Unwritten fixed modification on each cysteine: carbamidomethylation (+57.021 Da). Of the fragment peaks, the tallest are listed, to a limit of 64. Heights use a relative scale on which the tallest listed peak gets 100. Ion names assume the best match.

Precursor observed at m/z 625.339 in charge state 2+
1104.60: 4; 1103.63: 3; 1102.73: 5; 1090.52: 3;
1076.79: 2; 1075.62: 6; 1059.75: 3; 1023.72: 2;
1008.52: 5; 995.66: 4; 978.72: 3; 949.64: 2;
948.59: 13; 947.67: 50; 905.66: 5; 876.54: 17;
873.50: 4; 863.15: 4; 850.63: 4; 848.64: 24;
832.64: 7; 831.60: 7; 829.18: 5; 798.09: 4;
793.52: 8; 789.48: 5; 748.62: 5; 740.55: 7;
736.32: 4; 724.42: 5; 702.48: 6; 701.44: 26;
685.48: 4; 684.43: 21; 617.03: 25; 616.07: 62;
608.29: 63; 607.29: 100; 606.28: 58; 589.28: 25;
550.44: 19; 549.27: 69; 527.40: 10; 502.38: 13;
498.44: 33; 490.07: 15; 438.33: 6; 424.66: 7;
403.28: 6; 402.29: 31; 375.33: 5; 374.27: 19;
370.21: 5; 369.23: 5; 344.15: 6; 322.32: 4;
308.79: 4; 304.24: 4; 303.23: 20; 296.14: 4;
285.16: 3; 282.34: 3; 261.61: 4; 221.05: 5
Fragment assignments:
| m/z | ion |
|---|---|
| 549.27 | b4 |
| 616.07 | parent-H2O^2 |
| 947.67 | b8 |
| 498.44 | y8^2 |
| 402.29 | b3 |
| 701.44 | y6 |
| 848.64 | y7 |
| 684.43 | y6-NH3 |
| 303.23 | y2 |
| 550.44 | b4 isotope |
| 374.27 | y3 or a3 |
| 876.54 | b7 |
| 502.38 | y4 |
| 948.59 | b8 isotope |
| 702.48 | y6 isotope |
| 1075.62 | b9 |
| 403.28 | b3 isotope |
| 995.66 | y8 |
| 685.48 | y6-NH3 isotope |
| 285.16 | y2-H2O |
| 1076.79 | b9 isotope |
Candidate sequences:
#1 [Formyl]-LLFFAQQAQR (probable, 90%)
PTMs: formylation on the N-terminus
Molecular formula: C58H88N16O15
Matched intensity: 49%
Cleavages seen: 7 of 9

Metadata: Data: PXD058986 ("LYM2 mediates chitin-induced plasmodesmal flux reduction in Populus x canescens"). The sample was taken from Populus tremula x Populus alba. Conditions of this sample: strain: INRA 717-1B4; material: leaf; extract: chitin bead affinity pull-down, SDS-PAGE gel slice in-gel tryptic digest. The sample was digested using trypsin. Instrument = LTQ Orbitrap Velos. Fragment masses are of low resolution, good to about 0.5 m/z.